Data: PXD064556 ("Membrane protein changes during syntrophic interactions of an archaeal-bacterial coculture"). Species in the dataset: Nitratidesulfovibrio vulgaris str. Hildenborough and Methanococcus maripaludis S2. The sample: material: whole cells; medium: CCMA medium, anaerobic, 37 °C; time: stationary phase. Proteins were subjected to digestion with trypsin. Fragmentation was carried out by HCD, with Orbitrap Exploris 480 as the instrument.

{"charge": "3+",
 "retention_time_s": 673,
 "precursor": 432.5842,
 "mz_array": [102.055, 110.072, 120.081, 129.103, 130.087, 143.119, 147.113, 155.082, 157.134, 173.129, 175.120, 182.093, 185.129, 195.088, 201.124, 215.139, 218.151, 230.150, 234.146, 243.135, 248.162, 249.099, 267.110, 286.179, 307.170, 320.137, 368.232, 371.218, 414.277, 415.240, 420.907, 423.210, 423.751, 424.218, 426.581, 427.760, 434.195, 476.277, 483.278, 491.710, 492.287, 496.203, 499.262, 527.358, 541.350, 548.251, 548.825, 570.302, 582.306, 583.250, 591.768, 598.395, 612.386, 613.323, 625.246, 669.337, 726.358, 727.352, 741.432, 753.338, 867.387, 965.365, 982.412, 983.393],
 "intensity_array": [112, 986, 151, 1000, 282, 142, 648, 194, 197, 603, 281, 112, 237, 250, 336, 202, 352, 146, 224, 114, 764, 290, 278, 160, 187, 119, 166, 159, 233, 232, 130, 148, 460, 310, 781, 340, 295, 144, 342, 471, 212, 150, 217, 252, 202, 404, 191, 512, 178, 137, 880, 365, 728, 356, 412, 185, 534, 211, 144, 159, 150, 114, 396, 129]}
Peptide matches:
1. QALEIKHEISK | very strong, 99%
Molecular formula: C57H98N16O18
Calculated monoisotopic mass: 1294.7245 Da
Mass error: +4.8 ppm
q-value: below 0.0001
Taxon: Methanococcus maripaludis
Observed mass: 1294.731 Da
Stretches of unproven order: Q1-A2, E8-I9
Ion assignments: 102.055 is Imm-E; 110.072 is Imm-H; 129.103 is y1-18; 130.087 is y1-17; 147.113 is y1; 182.093 is b2-18; 234.146 is y2; 307.170 is y5^2; 371.218 is y6^2; 424.218 is b4-18; 426.581 is precursor-18^3; 427.760 is y7^2; 476.277 is y4; 483.278 is y8-18^2; 492.287 is y8^2; 548.825 is y9^2; 741.432 is y6